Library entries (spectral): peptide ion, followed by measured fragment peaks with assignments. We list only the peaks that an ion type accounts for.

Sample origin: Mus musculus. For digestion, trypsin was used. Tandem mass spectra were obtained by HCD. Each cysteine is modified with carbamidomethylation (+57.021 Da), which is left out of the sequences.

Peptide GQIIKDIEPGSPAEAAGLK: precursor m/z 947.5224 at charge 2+
129.102 | 47 "y1-H2O"
130.087 | 12 "y1-NH3"
147.113 | 47 "y1"
169.061 | 11 "b2-NH3"
186.087 | 100 "b2"
260.197 | 7 "y2"
282.144 | 6 "b3-NH3"
298.139 | 7 "internal PAE"
299.171 | 79 "b3"
317.218 | 8 "y3"
369.176 | 11 "internal PAEA"
388.255 | 9 "y4"
412.256 | 10 "b4"
459.293 | 20 "y5"
486.257 | 6 "internal KDIE"
588.335 | 7 "y6"
655.376 | 8 "b6"
756.422 | 32 "y8"
997.529 | 63 "y11"
1126.573 | 8 "y12"
1354.681 | 7 "y14"
1482.769 | 9 "y15"
Reliability: confident, 99%

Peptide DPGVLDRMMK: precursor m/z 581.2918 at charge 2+
104.053 | 14 "imm. M"
112.087 | 3 "imm. R-NH3"
127.087 | 5 "internal PG-CO"
129.102 | 100 "y1-H2O"
130.087 | 51 "y1-NH3"
147.113 | 53 "y1"
155.081 | 32 "internal PG"
157.098 | 4 "internal GV"
185.092 | 32 "a2"
195.076 | 3 "b2-H2O"
213.087 | 35 "b2"
252.098 | 20 "b3-H2O"
254.150 | 15 "internal PGV"
270.109 | 57 "b3"
278.153 | 9 "y2"
341.181 | 20 "a4"
369.177 | 4 "b4"
385.221 | 3 "internal LDR"
475.252 | 4 "y8(2+)"
482.261 | 3 "b5"
523.779 | 39 "y9(2+)"
565.295 | 13 "y4"
597.293 | 3 "b6"
638.364 | 3 "internal PGVLDR"
680.320 | 17 "y5"
775.395 | 5 "y6-H2O"
776.379 | 4 "y6-NH3"
793.406 | 68 "y6"
892.473 | 17 "y7"
931.489 | 3 "y8-H2O"
932.467 | 10 "y8-NH3"
949.495 | 59 "y8"
1015.469 | 4 "b9"
Reliability: confident, 99%